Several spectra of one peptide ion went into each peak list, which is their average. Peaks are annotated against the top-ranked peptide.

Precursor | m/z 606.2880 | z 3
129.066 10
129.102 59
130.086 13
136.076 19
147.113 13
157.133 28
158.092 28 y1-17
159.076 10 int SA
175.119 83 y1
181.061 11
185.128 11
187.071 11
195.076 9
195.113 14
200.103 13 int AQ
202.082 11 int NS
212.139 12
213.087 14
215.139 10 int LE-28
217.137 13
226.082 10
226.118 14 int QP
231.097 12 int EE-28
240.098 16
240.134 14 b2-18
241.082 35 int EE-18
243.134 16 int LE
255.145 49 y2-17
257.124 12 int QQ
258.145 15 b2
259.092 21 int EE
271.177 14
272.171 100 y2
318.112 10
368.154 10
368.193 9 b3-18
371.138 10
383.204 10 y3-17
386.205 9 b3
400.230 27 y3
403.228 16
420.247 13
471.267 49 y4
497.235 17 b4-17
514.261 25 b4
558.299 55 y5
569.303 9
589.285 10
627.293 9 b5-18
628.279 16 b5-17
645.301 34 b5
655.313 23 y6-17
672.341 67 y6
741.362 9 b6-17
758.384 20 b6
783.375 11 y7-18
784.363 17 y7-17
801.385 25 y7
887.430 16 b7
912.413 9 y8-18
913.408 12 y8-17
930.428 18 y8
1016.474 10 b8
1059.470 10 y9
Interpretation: KEQQMLEEENSAQPR (prob. 0.99)
Molecular formula: C73H121N23O29S | Monoisotopic mass: 1815.8421 Da | Share of listed intensity explained: 73% | Residues the ladder does not order: K1-E2

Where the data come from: The sample was sourced from Escherichia coli. Fragmented by HCD.